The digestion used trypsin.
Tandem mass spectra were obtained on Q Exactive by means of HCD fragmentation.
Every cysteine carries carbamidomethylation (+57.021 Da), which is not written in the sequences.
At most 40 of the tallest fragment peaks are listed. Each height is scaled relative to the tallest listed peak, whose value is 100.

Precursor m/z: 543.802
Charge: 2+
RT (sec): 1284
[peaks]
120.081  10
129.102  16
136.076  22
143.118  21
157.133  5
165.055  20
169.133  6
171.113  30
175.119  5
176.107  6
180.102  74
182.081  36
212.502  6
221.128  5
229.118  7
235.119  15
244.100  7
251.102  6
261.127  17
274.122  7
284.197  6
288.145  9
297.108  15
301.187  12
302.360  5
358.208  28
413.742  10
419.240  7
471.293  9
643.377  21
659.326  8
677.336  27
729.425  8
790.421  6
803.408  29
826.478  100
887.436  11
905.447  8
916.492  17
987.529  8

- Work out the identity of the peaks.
  b_2+ at 171.113, y_8+ at 803.408, y_4+ at 358.208, y_7+ at 643.377, a_2+ at 143.118, y_9+ at 916.492, y_1-H2O+ at 129.102, y_3+ at 301.187, y_5+ at 471.293, y_10+ at 987.529, b_3+ at 284.197

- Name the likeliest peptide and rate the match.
  VALCTAIGPGK (prob. 0.99)